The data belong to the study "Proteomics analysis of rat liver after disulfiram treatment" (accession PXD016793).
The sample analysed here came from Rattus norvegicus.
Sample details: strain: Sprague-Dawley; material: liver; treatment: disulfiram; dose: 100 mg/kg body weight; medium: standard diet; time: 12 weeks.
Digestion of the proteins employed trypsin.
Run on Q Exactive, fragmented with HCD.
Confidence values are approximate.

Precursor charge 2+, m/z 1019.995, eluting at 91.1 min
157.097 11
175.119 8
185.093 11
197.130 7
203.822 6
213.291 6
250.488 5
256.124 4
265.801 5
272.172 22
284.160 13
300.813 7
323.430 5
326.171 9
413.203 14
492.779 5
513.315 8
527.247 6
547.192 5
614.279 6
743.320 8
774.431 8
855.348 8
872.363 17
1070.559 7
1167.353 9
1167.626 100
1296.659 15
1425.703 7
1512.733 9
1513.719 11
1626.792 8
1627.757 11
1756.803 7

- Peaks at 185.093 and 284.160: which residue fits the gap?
  With a residue mass of 99.068, valine (V) matches the gap of 99.067.

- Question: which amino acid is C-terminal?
  R, that is, arginine.

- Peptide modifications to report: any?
  No modification to report.

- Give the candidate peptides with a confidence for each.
  SPVENSEEPPQANFGAIPR
Estimated confidence: 99%

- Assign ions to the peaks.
  m/z 175.119: y1 +R
m/z 272.172: y2 +P
m/z 513.315: y5 +GAI
m/z 774.431: y7 +NF
m/z 1070.559: y10 +PQA
m/z 1167.626: y11 +P
m/z 1296.659: y12 +E
m/z 1425.703: y13 +E
m/z 1512.733: y14 +S
m/z 1626.792: y15 +N
m/z 185.093: b2 +SP
m/z 284.160: b3 +V
m/z 413.203: b4 +E
m/z 527.247: b5 +N
m/z 614.279: b6 +S
m/z 743.320: b7 +E
m/z 872.363: b8 +E
m/z 855.348: b8-NH3
m/z 157.097: a2
m/z 197.130: int. PV
m/z 326.171: int. PVE

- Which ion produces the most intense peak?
  m/z 1167.626 is labelled y11, which refers to the last 11 residues (PPQANFGAIPR), charge 1+.

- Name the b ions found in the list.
  b2, b3, b4, b5, b6, b7 and b8.

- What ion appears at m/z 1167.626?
  The peak at m/z 1167.626 comes from y11, that is, the last 11 residues (PPQANFGAIPR), charge 1+.

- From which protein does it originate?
  Mitochondrial antiviral-signaling protein (Mavs, Q66HG9), residues 152 to 170.